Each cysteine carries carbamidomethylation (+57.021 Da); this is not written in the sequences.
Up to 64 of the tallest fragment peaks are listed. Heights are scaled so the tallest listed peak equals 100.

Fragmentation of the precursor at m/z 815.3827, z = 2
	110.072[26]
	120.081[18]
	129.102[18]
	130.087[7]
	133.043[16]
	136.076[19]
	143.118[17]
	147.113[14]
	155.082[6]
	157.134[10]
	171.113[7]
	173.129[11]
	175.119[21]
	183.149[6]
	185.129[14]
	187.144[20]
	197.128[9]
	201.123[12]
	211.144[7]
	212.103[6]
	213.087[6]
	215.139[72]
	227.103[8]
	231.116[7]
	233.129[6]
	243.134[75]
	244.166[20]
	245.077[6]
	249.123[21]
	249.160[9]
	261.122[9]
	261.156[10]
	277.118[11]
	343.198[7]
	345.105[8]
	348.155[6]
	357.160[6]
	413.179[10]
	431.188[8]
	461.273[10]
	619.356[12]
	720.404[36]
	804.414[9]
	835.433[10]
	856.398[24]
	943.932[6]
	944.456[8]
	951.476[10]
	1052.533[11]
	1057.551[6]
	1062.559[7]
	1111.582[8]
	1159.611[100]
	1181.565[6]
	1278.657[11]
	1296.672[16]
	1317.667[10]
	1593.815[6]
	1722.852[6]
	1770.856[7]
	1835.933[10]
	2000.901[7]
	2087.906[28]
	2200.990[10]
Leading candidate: EFATETFDVESLNK (prob. 0.90)
Elemental formula: C72H108N16O27; Matched intensity: 16%; Protein match: Heat shock 70 kDa protein 14 (SFRICE019243.2, A0A2H1WS87); Protein's organism: Spodoptera frugiperda; Measured neutral mass: 1628.751 Da; Residues whose order the peaks leave open: E1-F2, D8-E10, S11-L12
Peak assignments:
ion	m/z
imm. F	120.081
y1-H2O	129.102
y1-NH3	130.087
y1	147.113
a2	249.123
y2	261.156
b2	277.118
b3	348.155
y4	461.273
y7	804.414
y8	951.476
y9	1052.533
y10	1181.565

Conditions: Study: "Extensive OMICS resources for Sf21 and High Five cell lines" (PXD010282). Species listed for the study: Spodoptera frugiperda and Trichoplusia ni. Sample details: strain: Sf21; material: cells; extract: tryptic peptides, high pH reversed-phase prefractionated; method: MaxQuant Andromeda peak list, HCD FTMS. Digestion: trypsin. The software merged each recognised isotope cluster into one peak at charge 1.